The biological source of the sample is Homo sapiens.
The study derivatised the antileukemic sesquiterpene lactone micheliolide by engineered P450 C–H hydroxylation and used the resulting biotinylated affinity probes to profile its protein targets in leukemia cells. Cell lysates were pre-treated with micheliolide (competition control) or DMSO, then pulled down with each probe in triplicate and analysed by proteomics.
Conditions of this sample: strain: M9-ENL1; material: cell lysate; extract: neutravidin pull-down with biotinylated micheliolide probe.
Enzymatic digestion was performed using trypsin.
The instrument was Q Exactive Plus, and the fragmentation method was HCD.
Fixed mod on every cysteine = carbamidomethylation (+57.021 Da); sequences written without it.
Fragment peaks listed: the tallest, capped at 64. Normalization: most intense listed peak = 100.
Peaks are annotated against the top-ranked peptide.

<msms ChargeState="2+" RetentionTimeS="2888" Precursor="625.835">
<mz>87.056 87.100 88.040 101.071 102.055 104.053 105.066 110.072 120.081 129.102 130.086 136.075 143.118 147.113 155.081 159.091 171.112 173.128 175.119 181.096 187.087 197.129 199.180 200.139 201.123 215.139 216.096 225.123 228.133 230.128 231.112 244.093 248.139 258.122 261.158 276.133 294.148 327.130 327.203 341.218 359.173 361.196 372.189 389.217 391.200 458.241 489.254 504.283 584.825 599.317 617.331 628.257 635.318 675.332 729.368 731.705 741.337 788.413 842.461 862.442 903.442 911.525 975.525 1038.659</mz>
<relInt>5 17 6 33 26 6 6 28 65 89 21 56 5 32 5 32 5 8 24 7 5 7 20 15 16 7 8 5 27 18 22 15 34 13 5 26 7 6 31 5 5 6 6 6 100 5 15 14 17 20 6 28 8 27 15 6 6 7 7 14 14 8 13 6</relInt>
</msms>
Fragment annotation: {"N immonium": 87.056, "a1": 101.071, "M immonium": 104.053, "F immonium": 120.081, "y1-H2O": 129.102, "y1-NH3": 130.086, "y1": 147.113, "a2": 248.139, "b2-H2O": 258.122, "b2": 276.133, "y2": 294.148, "y3-CH4SO": 327.203, "INL internal": 341.218, "NLM internal": 359.173, "b3-NH3": 372.189, "b3": 389.217, "y3": 391.200, "y4": 504.283, "b5-NH3": 599.317, "y5": 635.318, "b6-H2O": 729.368, "b7-H2O": 842.461, "y7": 862.442, "y8": 975.525}
Candidate: QFINLMLPM[Oxidation]K (almost certain)
Molecular formula: C57H95N13O14S2 | Monoisotopic mass: 1249.6563 Da | Cleavages seen: 7 of 9 | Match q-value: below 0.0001 | Protein: DNA-dependent protein kinase catalytic subunit (PRKDC, P78527) | Observed mass: 1249.655 Da | Stretches of unproven order: Q1-F2, N4-L5